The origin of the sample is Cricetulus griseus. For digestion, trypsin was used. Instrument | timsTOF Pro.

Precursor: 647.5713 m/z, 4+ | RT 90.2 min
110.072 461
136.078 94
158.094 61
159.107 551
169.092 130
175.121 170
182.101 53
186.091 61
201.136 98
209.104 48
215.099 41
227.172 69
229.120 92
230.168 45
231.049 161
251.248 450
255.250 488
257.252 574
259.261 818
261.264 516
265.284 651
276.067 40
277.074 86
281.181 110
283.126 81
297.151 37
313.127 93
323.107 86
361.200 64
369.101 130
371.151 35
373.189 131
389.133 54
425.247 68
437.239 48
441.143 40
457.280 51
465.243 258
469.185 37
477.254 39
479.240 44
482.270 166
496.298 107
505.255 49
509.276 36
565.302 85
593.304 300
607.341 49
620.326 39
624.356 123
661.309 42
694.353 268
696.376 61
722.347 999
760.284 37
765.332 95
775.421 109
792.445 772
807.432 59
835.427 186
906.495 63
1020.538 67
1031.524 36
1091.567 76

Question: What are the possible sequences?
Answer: (+304.21)-C(+57.02)QEILSVDC(+57.02)SANNPAQAHLR
ID confidence: secure, 99%
Not ruled out: none

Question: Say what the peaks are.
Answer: b3 = 722.347, y7 = 792.445, immonium H = 110.072, b2 = 593.304, a3 = 694.353, b1 = 465.243, b4 = 835.427, y1 = 175.121, y5 = 624.356, y7-NH3 = 775.421, y4 = 496.298, a2 = 565.302, y10 = 1091.567, y9 = 1020.538, y8 = 906.495, y1-NH3 = 158.094, a4 = 807.432, y12-NH3²⁺ = 661.309